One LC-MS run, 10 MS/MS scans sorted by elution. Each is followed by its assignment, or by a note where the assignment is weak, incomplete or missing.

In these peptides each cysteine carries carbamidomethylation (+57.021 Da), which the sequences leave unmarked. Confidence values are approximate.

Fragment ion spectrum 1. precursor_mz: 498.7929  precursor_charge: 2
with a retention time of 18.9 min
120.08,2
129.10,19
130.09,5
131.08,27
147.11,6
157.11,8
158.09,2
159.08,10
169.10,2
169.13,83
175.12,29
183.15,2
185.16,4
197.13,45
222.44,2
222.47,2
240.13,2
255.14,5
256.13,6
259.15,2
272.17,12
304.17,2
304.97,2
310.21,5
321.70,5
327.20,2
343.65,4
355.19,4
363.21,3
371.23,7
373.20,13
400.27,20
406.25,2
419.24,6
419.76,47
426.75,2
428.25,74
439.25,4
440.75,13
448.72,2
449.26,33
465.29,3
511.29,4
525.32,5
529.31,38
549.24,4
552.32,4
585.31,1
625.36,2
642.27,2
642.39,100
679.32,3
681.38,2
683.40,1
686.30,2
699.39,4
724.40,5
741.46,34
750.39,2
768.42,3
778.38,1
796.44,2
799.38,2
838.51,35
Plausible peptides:
  SAPVIEKPR: almost certain, 99%
Fragment matches: y1 = 175.12, y2 = 272.17, y3 = 400.27, y4 = 529.31, y5 = 642.39, y5(2+) = 321.70, y6 = 741.46, y6(2+) = 371.23, y7 = 838.51, y7(2+) = 419.76, b2 = 159.08, b3 = 256.13, b4 = 355.19, b7(2+) = 363.21, y1-H2O = 157.11, y1-NH3 = 158.09, y2-NH3 = 255.14, y5-NH3 = 625.36, a2 = 131.08, a4 = 327.20, internal-AP = 169.10, internal-PV-CO = 169.13, internal-PV = 197.13, internal-PVI = 310.21, internal-PVIE = 439.25

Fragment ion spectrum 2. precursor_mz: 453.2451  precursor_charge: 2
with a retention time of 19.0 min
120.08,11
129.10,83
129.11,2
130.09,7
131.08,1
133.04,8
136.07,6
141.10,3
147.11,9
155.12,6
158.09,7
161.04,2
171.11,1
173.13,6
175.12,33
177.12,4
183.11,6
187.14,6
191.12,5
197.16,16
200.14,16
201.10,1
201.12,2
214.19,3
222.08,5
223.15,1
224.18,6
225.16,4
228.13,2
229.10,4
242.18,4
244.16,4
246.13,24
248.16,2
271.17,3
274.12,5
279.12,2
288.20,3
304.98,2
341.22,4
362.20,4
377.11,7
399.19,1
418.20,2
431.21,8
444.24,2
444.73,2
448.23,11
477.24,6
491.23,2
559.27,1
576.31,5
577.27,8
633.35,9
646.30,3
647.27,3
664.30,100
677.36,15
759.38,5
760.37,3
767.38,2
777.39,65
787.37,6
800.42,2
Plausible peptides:
  KLSECLR: almost certain, 99%
Fragment matches: y1 = 175.12, y2 = 288.20, y3 = 448.23, y4 = 577.27, y5 = 664.30, y6 = 777.39, b2 = 242.18, y1-NH3 = 158.09, y2-NH3 = 271.17, y3-NH3 = 431.21, y4-H2O = 559.27, y5-H2O = 646.30, y5-NH3 = 647.27, y6-H2O = 759.38, y6-NH3 = 760.37, b2-H2O = 224.18, b2-NH3 = 225.16, a2 = 214.19, p-H2O(2+) = 444.24, p-NH3(2+) = 444.73, internal-LS-CO = 173.13, internal-LS-H2O = 183.11, internal-LS = 201.12, internal-CL-CO = 246.13, internal-CL = 274.12, internal-SEC = 377.11, immonium R = 129.11, immonium C(cam) = 133.04

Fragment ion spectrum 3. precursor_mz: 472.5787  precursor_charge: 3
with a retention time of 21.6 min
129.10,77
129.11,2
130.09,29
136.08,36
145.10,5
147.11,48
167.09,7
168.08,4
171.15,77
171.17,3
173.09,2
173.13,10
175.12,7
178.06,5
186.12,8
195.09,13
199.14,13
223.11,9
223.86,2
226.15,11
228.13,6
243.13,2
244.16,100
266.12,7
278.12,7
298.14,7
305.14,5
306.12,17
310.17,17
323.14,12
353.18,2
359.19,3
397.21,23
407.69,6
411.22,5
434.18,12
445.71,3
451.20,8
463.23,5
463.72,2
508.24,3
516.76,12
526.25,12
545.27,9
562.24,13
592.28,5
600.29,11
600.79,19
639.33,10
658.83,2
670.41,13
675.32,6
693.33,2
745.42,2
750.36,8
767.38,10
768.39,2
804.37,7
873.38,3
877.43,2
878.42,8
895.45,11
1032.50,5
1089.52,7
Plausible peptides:
  VVQGHQQLESYK: almost certain, 99%
Fragment matches: y1 = 147.11, y2 = 310.17, y3 = 397.21, y4 = 526.25, y5 = 639.33, y6 = 767.38, y7 = 895.45, y8 = 1032.50, y8(2+) = 516.76, y9 = 1089.52, y9(2+) = 545.27, y11(2+) = 658.83, b2 = 199.14, y1-H2O = 129.10, y1-NH3 = 130.09, y4-H2O = 508.24, y6-NH3 = 750.36, y7-H2O = 877.43, y7-NH3 = 878.42, y10-H2O(2+) = 600.29, y10-NH3(2+) = 600.79, a2 = 171.15, internal-GH-CO = 167.09, internal-GH = 195.09, internal-VQ = 228.13, internal-LE = 243.13, internal-HQ = 266.12, internal-QGH = 323.14, internal-QGHQ = 451.20, immonium Y = 136.08

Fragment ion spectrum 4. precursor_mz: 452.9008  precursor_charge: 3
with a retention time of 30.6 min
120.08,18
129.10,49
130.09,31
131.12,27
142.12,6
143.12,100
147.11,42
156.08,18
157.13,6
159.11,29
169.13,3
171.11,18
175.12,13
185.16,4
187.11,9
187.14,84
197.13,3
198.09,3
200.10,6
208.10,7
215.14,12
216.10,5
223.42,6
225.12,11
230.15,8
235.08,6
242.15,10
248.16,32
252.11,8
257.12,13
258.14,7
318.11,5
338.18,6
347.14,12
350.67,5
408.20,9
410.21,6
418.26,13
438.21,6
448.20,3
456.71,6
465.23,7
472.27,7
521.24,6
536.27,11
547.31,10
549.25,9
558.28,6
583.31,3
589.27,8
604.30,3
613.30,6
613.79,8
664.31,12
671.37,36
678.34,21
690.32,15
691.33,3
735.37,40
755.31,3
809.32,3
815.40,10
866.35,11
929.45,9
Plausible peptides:
  IQSVNHMEGLTK: almost certain, 99%
Fragment matches: y1 = 147.11, y2 = 248.16, y4 = 418.26, y5 = 547.31, y6 = 678.34, y7 = 815.40, y7(2+) = 408.20, y8 = 929.45, y8(2+) = 465.23, y10(2+) = 558.28, b2 = 242.15, y1-H2O = 129.10, y1-NH3 = 130.09, y2-H2O = 230.15, y8-NH3(2+) = 456.71, y11-H2O(2+) = 613.30, y11-NH3(2+) = 613.79, b2-NH3 = 225.12, internal-MEG = 318.11, internal-SVNH = 438.21

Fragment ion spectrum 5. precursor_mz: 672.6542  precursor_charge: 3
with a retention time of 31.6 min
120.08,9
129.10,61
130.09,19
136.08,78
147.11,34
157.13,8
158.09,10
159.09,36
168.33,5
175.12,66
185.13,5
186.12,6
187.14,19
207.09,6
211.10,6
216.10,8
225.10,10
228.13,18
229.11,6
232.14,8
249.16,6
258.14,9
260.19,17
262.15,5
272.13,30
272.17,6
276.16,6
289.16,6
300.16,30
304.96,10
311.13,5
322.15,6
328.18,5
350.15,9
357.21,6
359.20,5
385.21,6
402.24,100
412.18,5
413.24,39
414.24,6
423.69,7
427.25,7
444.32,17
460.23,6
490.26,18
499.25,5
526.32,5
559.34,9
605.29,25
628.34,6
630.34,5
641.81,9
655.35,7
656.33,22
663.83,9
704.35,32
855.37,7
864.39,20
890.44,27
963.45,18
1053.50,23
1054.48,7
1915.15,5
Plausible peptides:
  HKEPSGGGGGVYWVDSQQK: highly likely, 90%
Fragment matches: y1 = 147.11, y4 = 490.26, y5 = 605.29, y6 = 704.35, y7 = 890.44, y8 = 1053.50, b10 = 864.39, b11 = 963.45, y1-H2O = 129.10, y1-NH3 = 130.09, y2-NH3 = 258.14, b10-H2O(2+) = 423.69, immonium Y = 136.08, immonium W = 159.09

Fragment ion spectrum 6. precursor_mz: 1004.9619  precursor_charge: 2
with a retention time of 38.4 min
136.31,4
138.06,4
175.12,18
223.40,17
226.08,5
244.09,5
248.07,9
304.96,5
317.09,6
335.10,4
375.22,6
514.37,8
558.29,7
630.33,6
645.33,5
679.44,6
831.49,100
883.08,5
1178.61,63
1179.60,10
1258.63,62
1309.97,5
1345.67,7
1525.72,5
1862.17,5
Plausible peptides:
  SCSIDTSPGTSSLASPASQR: highly likely, 90%
Fragment matches: y1 = 175.12, y6 = 645.33, y13 = 1258.63, y14 = 1345.67, b2 = 248.07, b3 = 335.10, b3-H2O = 317.09

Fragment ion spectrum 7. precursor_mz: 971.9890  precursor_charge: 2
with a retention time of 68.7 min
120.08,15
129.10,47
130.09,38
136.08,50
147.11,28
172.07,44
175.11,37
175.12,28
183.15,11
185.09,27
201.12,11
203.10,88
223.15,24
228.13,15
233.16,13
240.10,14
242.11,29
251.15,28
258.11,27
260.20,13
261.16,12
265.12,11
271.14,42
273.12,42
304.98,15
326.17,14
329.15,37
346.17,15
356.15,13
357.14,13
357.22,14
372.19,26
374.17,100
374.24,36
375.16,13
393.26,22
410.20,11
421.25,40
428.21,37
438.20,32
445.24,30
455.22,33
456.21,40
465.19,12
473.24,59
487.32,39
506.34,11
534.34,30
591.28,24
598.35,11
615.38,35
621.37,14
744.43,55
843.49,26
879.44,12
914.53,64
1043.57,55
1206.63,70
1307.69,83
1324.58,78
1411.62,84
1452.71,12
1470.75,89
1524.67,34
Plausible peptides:
  TTGNVYTYEAVEQLNIK: almost certain, 99%
Fragment matches: y1 = 147.11, y2 = 260.20, y3 = 374.24, y4 = 487.32, y5 = 615.38, y6 = 744.43, y7 = 843.49, y8 = 914.53, y9 = 1043.57, y10 = 1206.63, y11 = 1307.69, y12 = 1470.75, b2 = 203.10, b4 = 374.17, b5 = 473.24, y1-H2O = 129.10, y1-NH3 = 130.09, y3-NH3 = 357.22, y5-NH3 = 598.35, b2-H2O = 185.09, b3-H2O = 242.11, b4-H2O = 356.15, b4-NH3 = 357.14, b5-H2O = 455.22, b5-NH3 = 456.21, a2 = 175.11, a4 = 346.17, a5 = 445.24, internal-GN = 172.07, internal-LN = 228.13, internal-EQ-H2O = 240.10, internal-EQ = 258.11, internal-YT = 265.12, internal-GNV = 271.14, internal-TGN = 273.12, internal-TGNV = 372.19, internal-AVEQ = 428.21, internal-TYEA = 465.19, immonium Y = 136.08

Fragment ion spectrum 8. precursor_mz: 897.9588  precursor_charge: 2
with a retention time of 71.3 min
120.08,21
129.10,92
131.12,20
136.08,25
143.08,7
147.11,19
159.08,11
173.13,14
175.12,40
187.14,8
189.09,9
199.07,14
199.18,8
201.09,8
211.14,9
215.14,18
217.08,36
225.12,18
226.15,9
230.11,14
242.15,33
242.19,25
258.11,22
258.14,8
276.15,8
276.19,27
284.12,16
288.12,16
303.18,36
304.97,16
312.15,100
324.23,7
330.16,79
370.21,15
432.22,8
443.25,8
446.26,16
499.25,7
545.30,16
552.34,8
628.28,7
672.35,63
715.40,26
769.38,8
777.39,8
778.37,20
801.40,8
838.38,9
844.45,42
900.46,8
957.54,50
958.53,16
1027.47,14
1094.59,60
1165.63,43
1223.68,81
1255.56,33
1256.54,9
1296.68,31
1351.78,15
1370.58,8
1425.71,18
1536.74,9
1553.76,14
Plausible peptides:
  LQQEMAHLEAVLEQR: almost certain, 99%
Fragment matches: y1 = 175.12, y2 = 303.18, y3 = 432.22, y4 = 545.30, y6 = 715.40, y7 = 844.45, y8 = 957.54, y9 = 1094.59, y10 = 1165.63, y11 = 1296.68, y12 = 1425.71, y13 = 1553.76, y13(2+) = 777.39, b2 = 242.15, b3 = 370.21, b4 = 499.25, b7 = 838.38, y13-NH3 = 1536.74, b2-NH3 = 225.12

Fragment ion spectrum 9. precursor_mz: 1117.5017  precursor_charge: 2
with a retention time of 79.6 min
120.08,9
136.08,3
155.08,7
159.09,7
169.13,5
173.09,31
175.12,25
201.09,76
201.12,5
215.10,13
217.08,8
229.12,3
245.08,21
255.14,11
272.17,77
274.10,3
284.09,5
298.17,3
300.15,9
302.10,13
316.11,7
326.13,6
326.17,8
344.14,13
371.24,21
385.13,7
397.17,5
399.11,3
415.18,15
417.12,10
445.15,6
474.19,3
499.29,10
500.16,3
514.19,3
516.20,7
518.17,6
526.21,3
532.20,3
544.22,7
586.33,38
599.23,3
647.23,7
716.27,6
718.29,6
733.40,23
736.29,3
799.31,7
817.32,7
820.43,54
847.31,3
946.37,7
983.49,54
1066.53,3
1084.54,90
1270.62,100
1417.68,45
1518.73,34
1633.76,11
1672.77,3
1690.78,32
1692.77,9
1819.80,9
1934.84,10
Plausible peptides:
  AEVDEGDTFWTYSFSQVPR: almost certain, 99%
Fragment matches: y1 = 175.12, y2 = 272.17, y3 = 371.24, y4 = 499.29, y5 = 586.33, y6 = 733.40, y7 = 820.43, y8 = 983.49, y9 = 1084.54, y10 = 1270.62, y11 = 1417.68, y12 = 1518.73, y13 = 1633.76, y14 = 1690.78, y16 = 1934.84, b2 = 201.09, b3 = 300.15, b4 = 415.18, b5 = 544.22, b7 = 716.27, b8 = 817.32, y2-NH3 = 255.14, y9-H2O = 1066.53, y14-H2O = 1672.77, b4-H2O = 397.17, b5-H2O = 526.21, b8-H2O = 799.31, b9-H2O = 946.37, a2 = 173.09, internal-EV-CO = 201.12, internal-VD = 215.10, internal-DT = 217.08, internal-EV = 229.12, internal-DE = 245.08, internal-GDT = 274.10, internal-DEG-H2O = 284.09, internal-DEG = 302.10, internal-EVD-H2O = 326.13, internal-EVD = 344.14, internal-DEGD = 417.12, immonium F = 120.08, immonium Y = 136.08, immonium W = 159.09

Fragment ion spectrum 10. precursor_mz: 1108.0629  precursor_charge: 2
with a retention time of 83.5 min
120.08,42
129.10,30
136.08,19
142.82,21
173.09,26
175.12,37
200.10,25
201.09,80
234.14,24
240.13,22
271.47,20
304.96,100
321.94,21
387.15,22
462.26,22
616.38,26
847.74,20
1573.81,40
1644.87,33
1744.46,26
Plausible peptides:
  AEEGIAAGGVMDVNTALQEVLK: about even, 60%
  other: about even, 40%
Fragment matches: y5 = 616.38, y15 = 1573.81, y16 = 1644.87, b2 = 201.09, b4 = 387.15, y1-H2O = 129.10, a2 = 173.09

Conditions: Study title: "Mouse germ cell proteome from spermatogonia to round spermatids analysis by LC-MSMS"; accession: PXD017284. The biological source of the sample is Mus musculus. The sample: material: male germ cells; fraction: fraction 2. The peptides come from proteins digested with trypsin. Run on Q Exactive HF, fragmented with HCD.